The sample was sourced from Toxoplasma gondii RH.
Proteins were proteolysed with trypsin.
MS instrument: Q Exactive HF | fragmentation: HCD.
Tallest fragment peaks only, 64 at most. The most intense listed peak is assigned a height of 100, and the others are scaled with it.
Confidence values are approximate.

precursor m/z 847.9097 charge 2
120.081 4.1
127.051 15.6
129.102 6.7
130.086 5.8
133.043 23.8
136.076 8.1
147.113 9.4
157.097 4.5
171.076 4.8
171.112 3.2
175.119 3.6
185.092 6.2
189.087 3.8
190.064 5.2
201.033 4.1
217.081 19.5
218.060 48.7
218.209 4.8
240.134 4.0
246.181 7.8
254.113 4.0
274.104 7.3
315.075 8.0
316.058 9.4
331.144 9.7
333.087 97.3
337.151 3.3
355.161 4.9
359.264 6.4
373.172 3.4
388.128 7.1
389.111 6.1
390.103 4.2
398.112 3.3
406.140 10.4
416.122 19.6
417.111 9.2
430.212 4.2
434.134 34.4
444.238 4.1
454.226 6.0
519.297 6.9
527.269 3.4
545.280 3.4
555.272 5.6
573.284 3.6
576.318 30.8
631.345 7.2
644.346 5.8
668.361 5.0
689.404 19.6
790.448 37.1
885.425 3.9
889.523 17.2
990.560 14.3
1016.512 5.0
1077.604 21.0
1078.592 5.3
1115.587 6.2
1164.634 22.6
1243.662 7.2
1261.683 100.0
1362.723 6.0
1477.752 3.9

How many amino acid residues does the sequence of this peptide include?
A total of 16 residues.

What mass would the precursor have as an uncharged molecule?
A neutral mass of 1693.805 Da follows from (m/z − 1.00728) × 2.

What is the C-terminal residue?
K = lysine.

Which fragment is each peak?
y1-H2O (129.102); y1-NH3 (130.086); a1 (133.043); y1 (147.113); int PS-CO (157.097); int ST-H2O (171.076); int LG (171.112); int PS (185.092); int ST (189.087); a2 (190.064); int DT (217.081); b2 (218.060); y2 (246.181); int GDT (274.104); b3-H2O (315.075); int LGC[+57.0215] (331.144); b3 (333.087); y3 (359.264); int TPSS (373.172); a4 (406.140); b4-H2O (416.122); int GC[+57.0215]LV (430.212); b4 (434.134); y4 (519.297); int PSSTVT (573.284); y5 (576.318); y12(2+) (631.345); y6 (689.404); y7 (790.448); y8 (889.523); y9 (990.560); y10 (1077.604); y11 (1164.634); y12-H2O (1243.662); y12 (1261.683); y13 (1362.723); y14 (1477.752)

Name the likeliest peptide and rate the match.
1) C[+57.0215]GDTPSSTVTLGC[+57.0215]LVK - very strong, 99%

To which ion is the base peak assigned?
The signal at m/z 1261.683 corresponds to y12, namely the last 12 residues (PSSTVTLGCLVK), charge 1+.

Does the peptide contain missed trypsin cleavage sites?
No missed sites.

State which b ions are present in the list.
b2, b3 and b4.